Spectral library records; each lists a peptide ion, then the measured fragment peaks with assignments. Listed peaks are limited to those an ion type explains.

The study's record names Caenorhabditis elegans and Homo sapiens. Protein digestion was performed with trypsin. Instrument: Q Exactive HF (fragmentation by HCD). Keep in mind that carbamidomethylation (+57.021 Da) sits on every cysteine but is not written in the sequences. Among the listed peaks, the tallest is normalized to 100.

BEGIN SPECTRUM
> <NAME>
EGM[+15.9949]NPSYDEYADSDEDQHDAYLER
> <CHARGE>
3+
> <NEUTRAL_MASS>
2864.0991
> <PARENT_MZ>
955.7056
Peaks
245.077|18% <DE internal>
262.085|26% <M[+15.9949]N internal>
270.108|11% <b3-CH4SO>
279.097|10% <YD internal>
304.160|23% <y2>
316.095|100% <b3-H2O>
319.106|8% <GM[+15.9949]N internal>
334.106|39% <b3>
350.133|9% <YAD internal>
408.139|22% <YDE internal>
417.245|34% <y3>
430.138|46% <b4-H2O>
431.123|23% <b4-NH3>
448.146|9% <b4>
463.181|46% <PSYD internal>
479.174|8% <DEYA internal>
580.308|36% <y4>
592.223|24% <PSYDE internal>
651.344|82% <y5>
739.308|25% <y12²⁺>
755.285|15% <PSYDEY internal>
766.370|62% <y6>
796.825|16% <y13²⁺>
832.340|24% <y14²⁺>
903.429|51% <y7>
913.872|22% <y15²⁺>
969.388|17% <y16-H2O²⁺>
978.395|20% <y16²⁺>
1014.457|16% <y8-NH3>
1031.492|42% <y8>
1035.910|28% <y17²⁺>
1117.449|19% <y18²⁺>
1143.409|8% <b20²⁺>
1146.516|27% <y9>
1160.965|13% <y19²⁺>
1200.480|11% <y20-H2O²⁺>
1200.964|17% <y20-NH3²⁺>
1209.482|58% <y20²⁺>
1275.547|25% <y10>
1390.587|17% <y11>
1477.621|38% <y12>
1592.635|42% <y13>
1663.676|43% <y14>
1826.724|16% <y15>
END SPECTRUM
Chance of being right: 0.99